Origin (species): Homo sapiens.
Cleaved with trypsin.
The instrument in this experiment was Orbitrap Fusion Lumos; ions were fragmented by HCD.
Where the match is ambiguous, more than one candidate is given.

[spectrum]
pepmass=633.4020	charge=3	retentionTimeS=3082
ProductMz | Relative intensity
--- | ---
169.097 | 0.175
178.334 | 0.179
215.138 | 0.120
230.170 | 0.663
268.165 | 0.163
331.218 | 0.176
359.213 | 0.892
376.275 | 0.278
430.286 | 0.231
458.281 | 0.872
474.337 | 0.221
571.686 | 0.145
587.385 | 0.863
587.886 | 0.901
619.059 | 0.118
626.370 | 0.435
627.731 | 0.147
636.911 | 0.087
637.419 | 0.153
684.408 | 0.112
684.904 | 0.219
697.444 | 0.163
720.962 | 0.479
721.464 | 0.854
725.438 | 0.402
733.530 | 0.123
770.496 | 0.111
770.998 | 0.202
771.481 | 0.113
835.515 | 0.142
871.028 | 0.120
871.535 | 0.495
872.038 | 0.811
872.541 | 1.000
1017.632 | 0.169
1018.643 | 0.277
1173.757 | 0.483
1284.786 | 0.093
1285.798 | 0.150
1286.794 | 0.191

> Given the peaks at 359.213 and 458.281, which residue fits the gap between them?
Gap 99.068: valine (V), residue mass 99.068.

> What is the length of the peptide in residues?
Its length is 11 residues.

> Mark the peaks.
mz,ion
376.275,y1
733.530,y2
474.337,y4(2+)
1173.757,y6
587.385,y6(2+)
636.911,y7(2+)
720.962,y9(2+)
770.496,y10(2+)
359.213,b1
458.281,b2
626.370,b4
725.438,b5
331.218,a1
430.286,a2
697.444,a5
627.731,precursor-NH3(3+)
169.097,int(PA)
215.138,int(TL)
268.165,int(VPA)
230.170,cleaved tag
587.886,y6(2+)+i
770.998,y10(2+)+i

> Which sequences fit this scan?
(tmt)-EVPAVPETLK(tmt)K(tmt) - high, 99%

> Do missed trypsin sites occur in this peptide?
It contains 1, located after K10.

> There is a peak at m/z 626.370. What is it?
The peak at m/z 626.370 is the ion b4, which here means the first 4 residues (EVPA), charge 1+.